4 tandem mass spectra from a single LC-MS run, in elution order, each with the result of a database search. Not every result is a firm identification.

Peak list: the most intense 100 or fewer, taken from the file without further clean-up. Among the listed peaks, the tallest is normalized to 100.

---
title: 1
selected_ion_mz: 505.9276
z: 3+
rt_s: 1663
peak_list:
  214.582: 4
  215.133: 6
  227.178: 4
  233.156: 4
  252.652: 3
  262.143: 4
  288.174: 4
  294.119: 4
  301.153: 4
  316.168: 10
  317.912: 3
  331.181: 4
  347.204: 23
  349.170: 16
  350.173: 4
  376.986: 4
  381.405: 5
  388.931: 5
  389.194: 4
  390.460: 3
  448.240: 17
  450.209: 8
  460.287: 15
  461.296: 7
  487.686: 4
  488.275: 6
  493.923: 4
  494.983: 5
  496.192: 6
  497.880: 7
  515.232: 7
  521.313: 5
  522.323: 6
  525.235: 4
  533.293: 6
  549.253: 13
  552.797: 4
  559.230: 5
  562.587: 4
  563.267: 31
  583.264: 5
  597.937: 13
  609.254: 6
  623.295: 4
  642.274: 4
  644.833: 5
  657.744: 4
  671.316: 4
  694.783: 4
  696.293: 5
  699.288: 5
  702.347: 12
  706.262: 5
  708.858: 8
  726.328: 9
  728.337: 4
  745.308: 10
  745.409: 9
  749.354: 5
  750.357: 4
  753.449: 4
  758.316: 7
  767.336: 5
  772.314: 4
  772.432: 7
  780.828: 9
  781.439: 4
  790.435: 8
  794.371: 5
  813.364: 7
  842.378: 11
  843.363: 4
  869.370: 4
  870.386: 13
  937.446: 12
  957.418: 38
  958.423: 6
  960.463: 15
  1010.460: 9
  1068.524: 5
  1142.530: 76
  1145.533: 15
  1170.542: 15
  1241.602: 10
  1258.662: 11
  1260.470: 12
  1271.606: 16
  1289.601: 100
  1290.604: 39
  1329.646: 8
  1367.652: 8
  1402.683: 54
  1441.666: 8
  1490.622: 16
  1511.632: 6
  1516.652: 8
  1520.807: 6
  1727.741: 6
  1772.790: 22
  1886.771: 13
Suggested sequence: LLFK[+57.0215]SGSYDVSDK
Estimated probability: 0.90
Annotation:
y(11)+ 1289.601
y(10)+ 1142.530
y(12)+ 1402.683
y(11)+ isotope 1290.604
y(9)+ 957.418
y(5)+ 563.267
y(4)+ 448.240
y(11)-H2O+ 1271.606
y(3)+ 349.170
y(8)+ 870.386
y(6)+ 726.328
b(7)+ 790.435
b(7)-H2O+ 772.432
y(7)+ 813.364
y(9)+ isotope 958.423
b(9)+ 1068.524
b(2)+ 227.178
y(2)+ 262.143
y(3)+ isotope 350.173

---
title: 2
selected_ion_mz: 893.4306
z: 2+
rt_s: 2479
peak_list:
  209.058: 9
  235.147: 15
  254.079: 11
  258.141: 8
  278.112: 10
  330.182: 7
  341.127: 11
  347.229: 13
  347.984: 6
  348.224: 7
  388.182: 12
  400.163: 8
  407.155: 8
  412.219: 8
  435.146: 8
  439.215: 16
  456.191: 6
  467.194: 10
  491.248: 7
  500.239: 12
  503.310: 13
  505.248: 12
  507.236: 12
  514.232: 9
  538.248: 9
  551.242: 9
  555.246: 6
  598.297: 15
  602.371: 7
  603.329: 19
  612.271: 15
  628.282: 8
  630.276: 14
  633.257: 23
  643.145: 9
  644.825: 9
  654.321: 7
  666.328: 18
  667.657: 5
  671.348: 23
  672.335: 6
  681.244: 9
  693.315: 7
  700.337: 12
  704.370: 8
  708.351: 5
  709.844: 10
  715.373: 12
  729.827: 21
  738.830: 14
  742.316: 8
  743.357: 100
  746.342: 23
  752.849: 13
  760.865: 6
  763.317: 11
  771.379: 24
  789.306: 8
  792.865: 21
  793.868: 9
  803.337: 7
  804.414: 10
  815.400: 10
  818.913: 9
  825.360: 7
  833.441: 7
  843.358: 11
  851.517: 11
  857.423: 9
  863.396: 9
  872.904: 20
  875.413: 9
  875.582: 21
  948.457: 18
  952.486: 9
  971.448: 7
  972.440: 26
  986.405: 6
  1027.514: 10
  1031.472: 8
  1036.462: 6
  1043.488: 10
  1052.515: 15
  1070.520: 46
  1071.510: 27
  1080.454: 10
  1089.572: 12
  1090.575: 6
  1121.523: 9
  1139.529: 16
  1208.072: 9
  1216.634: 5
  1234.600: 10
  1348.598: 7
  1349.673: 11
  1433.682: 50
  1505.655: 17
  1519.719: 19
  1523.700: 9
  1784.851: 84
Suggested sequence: GAGASATGGIGGNVYNSSVF
Estimated probability: 0.65
Annotation:
b(10)+ 743.357
b(14)+ 1070.520
y(4)+ 439.215
y(11)-NH3+ 1139.529
b(9)-H2O+ 612.271
b(14)-H2O+ 1052.515
b(9)+ 630.276
a(10)+ 715.373
y(10)+ 1043.488
y(7)+ 815.400
b(12)+ 857.423
b(13)+ 971.448
b(8)-H2O+ 555.246

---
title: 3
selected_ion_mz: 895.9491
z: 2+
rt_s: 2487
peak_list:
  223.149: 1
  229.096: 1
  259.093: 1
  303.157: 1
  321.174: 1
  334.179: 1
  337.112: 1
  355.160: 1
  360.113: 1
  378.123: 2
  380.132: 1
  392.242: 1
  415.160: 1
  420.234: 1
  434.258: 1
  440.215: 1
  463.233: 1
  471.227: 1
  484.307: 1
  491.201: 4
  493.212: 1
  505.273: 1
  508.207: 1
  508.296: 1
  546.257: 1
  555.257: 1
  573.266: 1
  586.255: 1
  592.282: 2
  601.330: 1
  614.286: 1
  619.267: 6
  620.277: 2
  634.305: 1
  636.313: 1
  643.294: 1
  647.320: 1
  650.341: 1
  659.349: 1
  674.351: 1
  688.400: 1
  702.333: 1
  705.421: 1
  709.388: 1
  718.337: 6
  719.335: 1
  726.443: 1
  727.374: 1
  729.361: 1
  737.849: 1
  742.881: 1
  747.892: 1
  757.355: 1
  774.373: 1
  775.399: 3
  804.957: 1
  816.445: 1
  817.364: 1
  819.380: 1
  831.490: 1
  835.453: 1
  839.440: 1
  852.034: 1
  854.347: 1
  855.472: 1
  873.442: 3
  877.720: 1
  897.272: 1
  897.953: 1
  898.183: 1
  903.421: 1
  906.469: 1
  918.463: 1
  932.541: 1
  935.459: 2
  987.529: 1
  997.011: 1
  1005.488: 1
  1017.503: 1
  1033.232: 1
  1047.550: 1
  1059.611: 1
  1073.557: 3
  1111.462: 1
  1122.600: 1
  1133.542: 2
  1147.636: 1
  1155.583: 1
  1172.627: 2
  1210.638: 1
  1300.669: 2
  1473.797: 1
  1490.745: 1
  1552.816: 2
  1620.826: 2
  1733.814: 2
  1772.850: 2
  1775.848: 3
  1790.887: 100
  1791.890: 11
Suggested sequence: C[+39.9949]PHIQVTVVDLNEQR
Estimated probability: 0.40
Annotation:
precursor+ 1790.887
precursor+ isotope 1791.890
b(6)+ 718.337
b(5)+ 619.267
b(4)+ 491.201
y(9)+ 1073.557
y(7)+ 873.442
y(11)+ 1300.669
b(3)+ 378.123
y(10)+ 1172.627
b(6)+ isotope 719.335
b(9)+ 1017.503
y(6)-NH3+ 757.355
y(6)+ 774.373
b(8)+ 918.463
b(3)-H2O+ 360.113
y(5)+ 659.349
y(10)-NH3+ 1155.583
y(4)+ 546.257
b(7)+ 819.380

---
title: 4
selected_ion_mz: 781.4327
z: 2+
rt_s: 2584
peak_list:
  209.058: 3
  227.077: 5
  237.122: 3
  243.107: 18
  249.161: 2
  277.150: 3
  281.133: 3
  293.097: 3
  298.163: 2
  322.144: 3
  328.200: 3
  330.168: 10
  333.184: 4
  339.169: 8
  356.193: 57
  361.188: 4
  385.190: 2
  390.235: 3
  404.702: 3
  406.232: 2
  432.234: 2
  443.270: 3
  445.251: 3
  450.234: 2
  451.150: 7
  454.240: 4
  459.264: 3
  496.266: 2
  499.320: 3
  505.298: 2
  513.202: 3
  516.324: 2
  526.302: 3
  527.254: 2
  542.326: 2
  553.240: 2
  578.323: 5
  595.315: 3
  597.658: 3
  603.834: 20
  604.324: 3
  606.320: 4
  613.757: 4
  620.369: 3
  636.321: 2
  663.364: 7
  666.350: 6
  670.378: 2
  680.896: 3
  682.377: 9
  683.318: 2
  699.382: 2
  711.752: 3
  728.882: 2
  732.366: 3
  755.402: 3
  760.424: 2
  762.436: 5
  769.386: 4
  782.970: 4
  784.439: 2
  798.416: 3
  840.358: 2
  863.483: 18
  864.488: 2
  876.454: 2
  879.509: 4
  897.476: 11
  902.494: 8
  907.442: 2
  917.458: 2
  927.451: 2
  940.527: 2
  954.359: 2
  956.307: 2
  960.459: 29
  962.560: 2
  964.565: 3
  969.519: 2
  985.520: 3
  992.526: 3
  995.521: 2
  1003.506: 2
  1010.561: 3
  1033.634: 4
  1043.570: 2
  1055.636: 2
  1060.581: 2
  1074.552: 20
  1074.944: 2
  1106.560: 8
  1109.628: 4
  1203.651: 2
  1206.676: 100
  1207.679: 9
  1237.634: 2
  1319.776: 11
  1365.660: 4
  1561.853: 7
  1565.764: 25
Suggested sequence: NQIPFVTVASVTTGK
Estimated probability: 0.99
Annotation:
y(12)+ 1206.676
b(3)+ 356.193
y(12)++ 603.834
b(2)+ 243.107
y(9)+ 863.483
y(13)+ 1319.776
y(12)+ isotope 1207.679
b(3)-NH3+ 339.169
precursor+ 1561.853
y(7)+ 663.364
y(8)+ 762.436
y(11)+ 1109.628
y(12)-NH3++ 595.315
a(3)+ 328.200
y(5)+ 505.298
y(9)+ isotope 864.488
y(10)+ 962.560
y(4)+ 406.232
b(6)+ 699.382

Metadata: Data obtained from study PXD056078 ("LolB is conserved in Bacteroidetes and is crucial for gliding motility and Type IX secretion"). Taxonomy: Flavobacterium johnsoniae. Proteolytic enzyme: trypsin. Spectra were acquired on timsTOF Pro.